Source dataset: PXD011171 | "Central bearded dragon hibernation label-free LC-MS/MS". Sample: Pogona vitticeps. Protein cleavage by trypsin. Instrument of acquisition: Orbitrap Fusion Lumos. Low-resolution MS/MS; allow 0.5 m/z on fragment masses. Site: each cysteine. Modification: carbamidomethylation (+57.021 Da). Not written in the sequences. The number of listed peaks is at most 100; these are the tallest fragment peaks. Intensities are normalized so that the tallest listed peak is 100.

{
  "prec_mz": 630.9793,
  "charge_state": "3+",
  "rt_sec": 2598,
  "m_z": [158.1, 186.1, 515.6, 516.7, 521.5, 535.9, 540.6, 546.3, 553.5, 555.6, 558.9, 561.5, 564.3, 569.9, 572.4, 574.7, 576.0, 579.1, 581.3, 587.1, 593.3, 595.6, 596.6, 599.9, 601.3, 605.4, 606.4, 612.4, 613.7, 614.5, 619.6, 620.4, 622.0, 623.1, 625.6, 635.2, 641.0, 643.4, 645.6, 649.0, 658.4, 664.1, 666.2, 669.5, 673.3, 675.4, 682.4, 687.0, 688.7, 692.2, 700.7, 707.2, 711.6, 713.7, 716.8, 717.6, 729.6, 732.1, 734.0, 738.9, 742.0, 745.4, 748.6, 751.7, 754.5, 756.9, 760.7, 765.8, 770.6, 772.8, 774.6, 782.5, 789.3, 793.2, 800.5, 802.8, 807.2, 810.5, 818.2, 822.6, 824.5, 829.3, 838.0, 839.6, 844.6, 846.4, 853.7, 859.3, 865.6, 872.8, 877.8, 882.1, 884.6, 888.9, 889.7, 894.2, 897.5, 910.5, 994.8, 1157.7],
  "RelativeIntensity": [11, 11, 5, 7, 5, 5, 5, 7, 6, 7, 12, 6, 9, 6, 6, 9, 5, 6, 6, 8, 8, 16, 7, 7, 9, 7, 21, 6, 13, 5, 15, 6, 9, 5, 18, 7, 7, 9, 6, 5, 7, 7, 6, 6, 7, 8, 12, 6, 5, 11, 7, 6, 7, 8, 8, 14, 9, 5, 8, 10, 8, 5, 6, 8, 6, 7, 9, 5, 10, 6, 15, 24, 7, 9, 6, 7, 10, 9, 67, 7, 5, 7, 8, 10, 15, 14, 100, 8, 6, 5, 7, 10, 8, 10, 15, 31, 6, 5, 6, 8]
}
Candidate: NAASDFQYKKDYELAK
Certainty: 0.95
Molecular formula: C85H127N21O28
Precursor error: +0.1 ppm
Backbone bonds with an ion: 8 of 15
Protein: Nebulin isoform X1 (NEB, A0ABM5F1Q5)
Location: 1077-1092
Species: Pogona vitticeps
Neutral mass: 1889.916 Da
Interpreted peaks: 158.1 [a2]; 186.1 [b2]; 558.9 [b14+++]; 606.4 [b6 or y5-NH3]; 643.4 [y10++]; 716.8 [y11++ or b12++]; 774.6 [y12++]; 818.2 [y13++]; 844.6 [y14-H2O++]; 853.7 [y14++]; 888.9 [y15++]; 897.5 [b8]; 1157.7 [y9]